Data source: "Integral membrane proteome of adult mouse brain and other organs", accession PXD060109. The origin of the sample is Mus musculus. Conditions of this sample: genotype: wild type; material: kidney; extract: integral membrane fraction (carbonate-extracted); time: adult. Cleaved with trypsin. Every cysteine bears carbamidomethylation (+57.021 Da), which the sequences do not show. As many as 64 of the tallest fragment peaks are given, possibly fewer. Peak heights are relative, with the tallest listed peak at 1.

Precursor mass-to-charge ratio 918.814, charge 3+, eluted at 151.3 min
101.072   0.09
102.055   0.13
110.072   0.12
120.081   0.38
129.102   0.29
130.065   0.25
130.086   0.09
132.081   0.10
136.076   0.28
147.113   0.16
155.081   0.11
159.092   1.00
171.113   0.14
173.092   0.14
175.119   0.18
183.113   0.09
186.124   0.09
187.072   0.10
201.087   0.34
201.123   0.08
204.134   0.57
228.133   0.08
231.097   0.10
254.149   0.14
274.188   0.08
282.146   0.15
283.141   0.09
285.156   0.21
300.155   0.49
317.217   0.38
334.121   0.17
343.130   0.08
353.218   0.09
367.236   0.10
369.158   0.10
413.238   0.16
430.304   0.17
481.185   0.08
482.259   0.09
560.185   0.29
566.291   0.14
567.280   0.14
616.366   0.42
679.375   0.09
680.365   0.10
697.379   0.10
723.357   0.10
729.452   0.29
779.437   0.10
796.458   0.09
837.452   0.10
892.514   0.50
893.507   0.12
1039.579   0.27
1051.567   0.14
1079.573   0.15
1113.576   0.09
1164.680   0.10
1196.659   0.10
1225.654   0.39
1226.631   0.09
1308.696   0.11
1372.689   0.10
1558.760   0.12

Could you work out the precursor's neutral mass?
M = (m/z − 1.00728) × 3 = 2753.420 Da.

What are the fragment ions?
147.113 [y1 +K]; 204.134 [y2 +G]; 317.217 [y3 +I]; 430.304 [y4 +I]; 616.366 [y6 +GE]; 729.452 [y7 +I]; 892.514 [y8 +Y]; 1039.579 [y9 +F]; 1225.654 [y10 +W]; 1372.689 [y11 +M(ox)]; 1558.760 [y12 +W]; 201.087 [b2 +EA]; 300.155 [b3 +V]; 413.238 [b4 +L]; 697.379 [b7 +NGL]; 796.458 [b8 +V]; 1196.659 [b12]; 129.102 [y1-H2O]; 130.086 [y1-NH3]; 186.124 [y2-H2O]; 1308.696 [y11-CH4SO]; 282.146 [b3-H2O]; 566.291 [b6-H2O]; 567.280 [b6-NH3]; 679.375 [b7-H2O]; 680.365 [b7-NH3]; 779.437 [b8-NH3]; 1079.573 [b11-H2O]; 102.055 [a1]; 173.092 [a2]; 171.113 [internal-AV]; 187.072 [internal-GE]; 228.133 [internal-LN]; 231.097 [internal-TE]; 285.156 [internal-LNG]; 334.121 [internal-WM(ox)]; 120.081 [Imm-F]; 136.076 [Imm-Y]; 159.092 [Imm-W]

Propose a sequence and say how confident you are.
EAVLNGLVATEVWM(ox)WFYIGEIIGK
How sure: near certain

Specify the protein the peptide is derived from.
ATP synthase F(0) complex subunit g, mitochondrial (Atp5mg, Q9CPQ8), residues 72 to 95.

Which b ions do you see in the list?
b2, b3, b4, b7, b8 and b12.